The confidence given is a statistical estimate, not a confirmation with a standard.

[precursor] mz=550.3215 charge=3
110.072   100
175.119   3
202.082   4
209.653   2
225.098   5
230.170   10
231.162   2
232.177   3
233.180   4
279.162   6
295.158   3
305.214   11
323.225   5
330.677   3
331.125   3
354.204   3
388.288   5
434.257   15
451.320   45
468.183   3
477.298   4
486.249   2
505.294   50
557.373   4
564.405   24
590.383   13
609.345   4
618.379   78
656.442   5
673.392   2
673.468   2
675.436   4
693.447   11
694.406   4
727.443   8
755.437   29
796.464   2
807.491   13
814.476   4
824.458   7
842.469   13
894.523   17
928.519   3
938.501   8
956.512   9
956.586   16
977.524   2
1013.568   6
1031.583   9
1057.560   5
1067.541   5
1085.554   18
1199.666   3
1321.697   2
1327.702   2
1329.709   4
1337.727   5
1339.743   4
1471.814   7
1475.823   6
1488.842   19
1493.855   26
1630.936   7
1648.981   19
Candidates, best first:
- (tmtpro)-EAIHSNELK(tmtpro): 99%
PTMs: a TMTpro tag on the N-terminus and a TMTpro tag on K9; Precursor mass error: -0.9 ppm; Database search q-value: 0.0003; Protein's organism: Python bivittatus; Residues the ladder does not order: none
Annotated peaks: immonium H (110.072), int(SN) (202.082), int(HS) (225.098), tag ion (305.214), int(SNE) (331.125), b1 (434.257), y1 (451.320), int(HSNE) (468.183), a2 (477.298), b2 (505.294), y2 (564.405), a3 (590.383), b3 (618.379), y3-H2O (675.436), y3 (693.447), a4 (727.443), b4 (755.437), y4 (807.491), a5 (814.476), b5-H2O (824.458), b5 (842.469), y5 (894.523), a6 (928.519), b6-H2O (938.501), b6 (956.512), y6-H2O (1013.568), y6 (1031.583), a7 (1057.560), b7-H2O (1067.541), b7 (1085.554)

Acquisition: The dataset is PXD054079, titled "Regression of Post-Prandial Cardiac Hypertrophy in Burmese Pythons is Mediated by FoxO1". Sample: Python bivittatus. The protease used was trypsin. Instrument | Q Exactive HF-X. Charge deconvolution was applied to those fragments whose charge was readable.